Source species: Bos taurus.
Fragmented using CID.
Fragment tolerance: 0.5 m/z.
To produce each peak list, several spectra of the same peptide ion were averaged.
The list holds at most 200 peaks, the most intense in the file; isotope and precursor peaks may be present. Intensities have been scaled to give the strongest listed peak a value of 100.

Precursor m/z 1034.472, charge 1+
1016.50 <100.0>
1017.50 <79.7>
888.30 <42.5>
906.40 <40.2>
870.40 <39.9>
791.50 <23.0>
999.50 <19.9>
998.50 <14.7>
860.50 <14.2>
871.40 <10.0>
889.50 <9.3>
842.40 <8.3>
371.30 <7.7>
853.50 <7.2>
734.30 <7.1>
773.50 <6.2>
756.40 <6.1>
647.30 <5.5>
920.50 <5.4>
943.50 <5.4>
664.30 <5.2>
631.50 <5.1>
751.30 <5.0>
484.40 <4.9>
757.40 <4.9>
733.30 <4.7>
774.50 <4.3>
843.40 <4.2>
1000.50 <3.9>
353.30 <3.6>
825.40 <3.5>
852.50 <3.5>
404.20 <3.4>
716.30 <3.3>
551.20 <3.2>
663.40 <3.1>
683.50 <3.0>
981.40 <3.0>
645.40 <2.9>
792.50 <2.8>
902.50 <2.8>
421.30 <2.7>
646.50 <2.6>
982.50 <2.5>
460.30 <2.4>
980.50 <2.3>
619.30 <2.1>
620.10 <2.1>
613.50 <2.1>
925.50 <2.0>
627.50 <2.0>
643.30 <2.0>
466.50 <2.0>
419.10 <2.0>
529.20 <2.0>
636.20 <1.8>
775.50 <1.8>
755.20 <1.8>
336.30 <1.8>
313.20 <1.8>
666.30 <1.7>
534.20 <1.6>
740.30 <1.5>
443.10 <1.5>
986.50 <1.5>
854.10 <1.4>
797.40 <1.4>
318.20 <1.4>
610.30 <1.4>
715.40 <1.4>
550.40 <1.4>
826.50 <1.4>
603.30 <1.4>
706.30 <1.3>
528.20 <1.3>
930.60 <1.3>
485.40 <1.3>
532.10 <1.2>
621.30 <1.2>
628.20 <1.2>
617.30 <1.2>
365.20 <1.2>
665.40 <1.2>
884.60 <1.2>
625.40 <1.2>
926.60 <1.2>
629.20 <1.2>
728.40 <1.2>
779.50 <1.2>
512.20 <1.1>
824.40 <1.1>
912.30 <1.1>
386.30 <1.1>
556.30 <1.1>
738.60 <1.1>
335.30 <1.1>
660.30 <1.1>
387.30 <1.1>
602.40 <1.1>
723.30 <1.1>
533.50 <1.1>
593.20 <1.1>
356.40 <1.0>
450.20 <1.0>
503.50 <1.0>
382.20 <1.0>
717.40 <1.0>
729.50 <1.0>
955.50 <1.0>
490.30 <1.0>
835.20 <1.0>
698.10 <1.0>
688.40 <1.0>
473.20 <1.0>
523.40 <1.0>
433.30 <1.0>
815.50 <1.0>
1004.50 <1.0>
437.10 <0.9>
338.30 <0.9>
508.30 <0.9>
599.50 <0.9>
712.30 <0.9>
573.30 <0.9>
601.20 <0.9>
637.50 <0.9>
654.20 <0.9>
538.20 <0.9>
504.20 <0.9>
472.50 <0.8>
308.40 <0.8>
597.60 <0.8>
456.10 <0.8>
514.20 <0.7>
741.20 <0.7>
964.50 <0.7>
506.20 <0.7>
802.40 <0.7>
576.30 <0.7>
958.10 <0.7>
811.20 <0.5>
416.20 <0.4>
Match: NEC(+57.02)FLSHK (prob. 99%)
Formula: C44H67N13O14S
Theoretical neutral mass: 1033.4651 Da
Backbone bonds with an ion: 2 of 7
Protein: Albumin (ALB, P02769)
Protein positions: 123-130
Taxon: Bos taurus
What each peak is: y6 (791.50); y6 isotope (792.50); a7 (860.50); b7-H2O (870.40); b7-H2O isotope (871.40); b7 (888.30); precursor-H2O (1016.50)